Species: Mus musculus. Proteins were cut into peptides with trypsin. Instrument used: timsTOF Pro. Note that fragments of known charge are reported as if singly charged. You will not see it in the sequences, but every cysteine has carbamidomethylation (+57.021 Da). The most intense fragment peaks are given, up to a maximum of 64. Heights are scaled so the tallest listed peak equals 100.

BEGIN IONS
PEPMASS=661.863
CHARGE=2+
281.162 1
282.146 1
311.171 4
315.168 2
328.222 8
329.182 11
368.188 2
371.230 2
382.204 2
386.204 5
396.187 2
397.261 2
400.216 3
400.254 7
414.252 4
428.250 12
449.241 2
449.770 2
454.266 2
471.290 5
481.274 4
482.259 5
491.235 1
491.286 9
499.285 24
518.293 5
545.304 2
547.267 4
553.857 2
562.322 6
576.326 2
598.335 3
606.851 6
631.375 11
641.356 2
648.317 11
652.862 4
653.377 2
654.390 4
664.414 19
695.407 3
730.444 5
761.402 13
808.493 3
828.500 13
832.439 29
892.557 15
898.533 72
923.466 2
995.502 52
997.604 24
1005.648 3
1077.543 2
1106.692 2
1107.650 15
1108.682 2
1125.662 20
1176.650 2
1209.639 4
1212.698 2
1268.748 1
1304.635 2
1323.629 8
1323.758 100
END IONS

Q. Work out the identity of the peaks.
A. y5 (547.267), y6 (648.317), y7 (761.402), y8 (832.439), y9 (995.502), y10 (1209.639), b2 (328.222), b3 (491.286), b4 (562.322), b9 (1077.543), parent-18^2 (652.862), int. K(hib)YA (449.241)

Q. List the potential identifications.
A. LK(hib)YALTGDEVK
Reliability: 0.90

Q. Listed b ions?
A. b2, b3, b4 and b9.

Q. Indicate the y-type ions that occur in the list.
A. y5, y6, y7, y8, y9 and y10.